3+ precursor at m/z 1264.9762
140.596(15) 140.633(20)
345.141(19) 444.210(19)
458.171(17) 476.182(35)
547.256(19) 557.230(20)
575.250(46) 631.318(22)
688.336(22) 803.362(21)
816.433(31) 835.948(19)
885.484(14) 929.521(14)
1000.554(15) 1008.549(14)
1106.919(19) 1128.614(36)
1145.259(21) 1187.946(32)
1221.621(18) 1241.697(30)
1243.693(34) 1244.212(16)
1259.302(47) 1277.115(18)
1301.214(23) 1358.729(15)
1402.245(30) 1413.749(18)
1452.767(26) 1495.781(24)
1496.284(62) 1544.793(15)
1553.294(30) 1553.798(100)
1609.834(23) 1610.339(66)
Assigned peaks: 345.141 = int. TGAD | 458.171 = b5-H2O | 476.182 = b5 | 547.256 = a6 | 575.250 = b6 | 631.318 = y6 | 688.336 = b7 | 803.362 = b8 | 816.433 = y8 | 835.948 = y17^2+ | 885.484 = y18^2+ | 929.521 = y9 | 1000.554 = y10 | 1008.549 = y20^2+ | 1128.614 = y12 | 1241.697 = y13 | 1259.302 = prec-NH3^3+ | 1413.749 = y15 | 1495.781 = y29^2+ | 1496.284 = y29^2+ isotope | 1553.294 = y30^2+ | 1553.798 = y30^2+ isotope | 1609.834 = y31^2+ | 1610.339 = y31^2+ isotope
Sequence: MTGADVIDSTSDDEKIVFVVKEGDIGAAIGKGGENVR
Chance of being right: 0.90
Elemental formula: C161H266N44O59S | Monoisotopic mass: 3791.8887 Da | Precursor error: +4.7 ppm | Cleavages seen: 14 of 36 | Protein match: Probable transcription termination protein NusA (nusA, Q6LXI5) | Taxon: Methanococcus maripaludis | Neutral mass: 3791.907 Da | Residues the ladder does not order: M1-D5, S9-V17, F18-V19, K21-E22, G23-D24, G26-A27, G30-K31, G32-R37

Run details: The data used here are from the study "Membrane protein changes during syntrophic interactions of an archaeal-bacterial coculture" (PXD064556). The study's record names Nitratidesulfovibrio vulgaris str. Hildenborough and Methanococcus maripaludis S2. Experimental condition: treatment: monoculture; material: whole cells; medium: CCMA medium, anaerobic, 37 °C; time: stationary phase. Proteolysis was carried out with trypsin. The spectra come from Orbitrap Exploris 480, and fragmentation was by HCD.